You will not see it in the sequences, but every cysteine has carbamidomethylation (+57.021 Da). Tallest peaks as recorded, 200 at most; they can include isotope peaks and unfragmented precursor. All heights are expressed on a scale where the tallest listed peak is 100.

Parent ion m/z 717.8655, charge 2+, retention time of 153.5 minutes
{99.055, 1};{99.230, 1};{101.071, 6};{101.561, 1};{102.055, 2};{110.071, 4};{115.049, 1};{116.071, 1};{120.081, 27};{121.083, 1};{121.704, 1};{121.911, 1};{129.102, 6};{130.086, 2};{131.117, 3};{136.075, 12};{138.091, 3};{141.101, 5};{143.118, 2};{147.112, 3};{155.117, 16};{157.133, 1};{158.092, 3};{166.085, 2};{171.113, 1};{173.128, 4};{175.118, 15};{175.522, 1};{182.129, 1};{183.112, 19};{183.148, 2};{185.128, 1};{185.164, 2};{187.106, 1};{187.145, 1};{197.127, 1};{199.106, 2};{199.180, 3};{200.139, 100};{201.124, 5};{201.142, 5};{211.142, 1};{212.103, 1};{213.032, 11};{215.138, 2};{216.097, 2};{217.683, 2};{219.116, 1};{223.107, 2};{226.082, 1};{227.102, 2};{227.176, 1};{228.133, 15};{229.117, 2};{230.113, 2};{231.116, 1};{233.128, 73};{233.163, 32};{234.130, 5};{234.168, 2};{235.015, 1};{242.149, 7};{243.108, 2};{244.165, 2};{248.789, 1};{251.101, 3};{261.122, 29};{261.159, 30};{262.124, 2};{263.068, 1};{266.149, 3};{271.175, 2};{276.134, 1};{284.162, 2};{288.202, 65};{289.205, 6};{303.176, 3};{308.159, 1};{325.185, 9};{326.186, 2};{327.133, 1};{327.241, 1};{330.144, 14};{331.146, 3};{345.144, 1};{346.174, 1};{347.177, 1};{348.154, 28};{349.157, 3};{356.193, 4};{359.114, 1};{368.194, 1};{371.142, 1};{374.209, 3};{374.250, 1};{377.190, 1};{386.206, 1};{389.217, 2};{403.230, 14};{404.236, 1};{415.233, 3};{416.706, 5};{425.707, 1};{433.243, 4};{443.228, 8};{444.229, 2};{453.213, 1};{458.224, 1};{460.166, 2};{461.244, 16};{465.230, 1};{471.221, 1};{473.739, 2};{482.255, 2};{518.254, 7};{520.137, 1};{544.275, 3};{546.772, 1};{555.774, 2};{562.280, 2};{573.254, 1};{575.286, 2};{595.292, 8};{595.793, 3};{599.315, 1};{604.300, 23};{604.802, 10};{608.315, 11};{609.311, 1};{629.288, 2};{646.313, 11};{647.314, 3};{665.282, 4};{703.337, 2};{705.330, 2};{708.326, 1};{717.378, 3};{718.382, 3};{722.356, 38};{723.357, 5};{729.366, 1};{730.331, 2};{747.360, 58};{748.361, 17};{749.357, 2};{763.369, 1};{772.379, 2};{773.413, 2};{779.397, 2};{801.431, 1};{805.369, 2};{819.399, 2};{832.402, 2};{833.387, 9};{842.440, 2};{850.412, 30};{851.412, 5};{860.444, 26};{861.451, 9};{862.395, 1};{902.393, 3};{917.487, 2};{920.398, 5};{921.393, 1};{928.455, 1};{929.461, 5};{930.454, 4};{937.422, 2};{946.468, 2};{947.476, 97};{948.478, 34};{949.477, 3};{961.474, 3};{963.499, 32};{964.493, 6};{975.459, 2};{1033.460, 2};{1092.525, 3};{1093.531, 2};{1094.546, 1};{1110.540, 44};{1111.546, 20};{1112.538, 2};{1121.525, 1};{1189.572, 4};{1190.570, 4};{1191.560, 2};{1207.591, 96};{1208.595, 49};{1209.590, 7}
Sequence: NLPYSITQDDLR
Confidence: 0.99
Mods: none | Elemental formula: C62H99N17O22 | Monoisotopic mass: 1433.7151 Da | Error: +1.0 ppm | Share of listed intensity explained: 68% | Protein match: Nucleolin (ncl, F1R6L6) | Species: Danio rerio | Precursor neutral mass: 1433.716 Da
Peaks accounted for:
- a(2), 200.139
- y(8), 947.476
- y(10), 1207.591
- int PY-CO, 233.128
- y(2), 288.202
- y(6), 747.360
- y(10) isotope, 1208.595
- y(9), 1110.540
- y(8) isotope, 948.478
- int PY, 261.122
- int PYS, 348.154
- y(7), 860.444
- y(10)++, 604.300
- y(9) isotope, 1111.546
- int SI-H2O, 183.112
- y(6) isotope, 748.361
- b(2), 228.133
- y(1), 175.118
- int PYS-H2O, 330.144
- y(3), 403.230
- immonium Y, 136.075
- y(5), 646.313
- y(10)++ isotope, 604.802
- y(7) isotope, 861.451
- b(3), 325.185
- y(10)-H2O++, 595.292
- y(10) 2nd isotope, 1209.590
- y(4), 518.254
- immonium Q, 101.071
- y(2) isotope, 289.205
- y(8)-H2O, 929.461
- a(2) isotope, 201.142
- int PY-CO isotope, 234.130
- int SI, 201.124
- y(10)-H2O, 1189.572
- int SI-CO, 173.128
- y(10)-H2O isotope, 1190.570
- y(9)-H2O, 1092.525
- y(10)-H2O++ isotope, 595.793
- int PYS isotope, 349.157
- int PYS-H2O isotope, 331.146
- y(1)-NH3, 158.092
- y(8) 2nd isotope, 949.477
- y(5) isotope, 647.314
- int LPY, 374.209
- int YS, 251.101
- y(5)-NH3, 629.288
- int TQ, 230.113
- y(9)-H2O isotope, 1093.531
- int DL, 229.117
- int LP-CO, 183.148
- int PY isotope, 262.124
- y(2)-NH3, 271.175
- y(7)-H2O, 842.440
- y(6)-NH3, 730.331
- int TQDD, 460.166
- b(3) isotope, 326.186
- y(9)++, 555.774
- b(5), 575.286
- int IT, 215.138
- b(7)-NH3, 772.379
- y(6) 2nd isotope, 749.357
- int YS-CO, 223.107
- b(3)-NH3, 308.159
- int IT-H2O, 197.127
- int YSIT, 465.230
- b(4)-NH3, 471.221
- int LP, 211.142
- y(3) isotope, 404.236
- y(3)-NH3, 386.206
- int TQ-H2O, 212.103
- y(9)-H2O++, 546.772
- int ITQD, 458.224
- int IT-CO, 187.145

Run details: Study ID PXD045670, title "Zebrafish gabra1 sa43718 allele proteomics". Sample from Danio rerio. The sample: material: whole brain homogenate. Digestion was done with trypsin. Analysis was carried out on Q Exactive.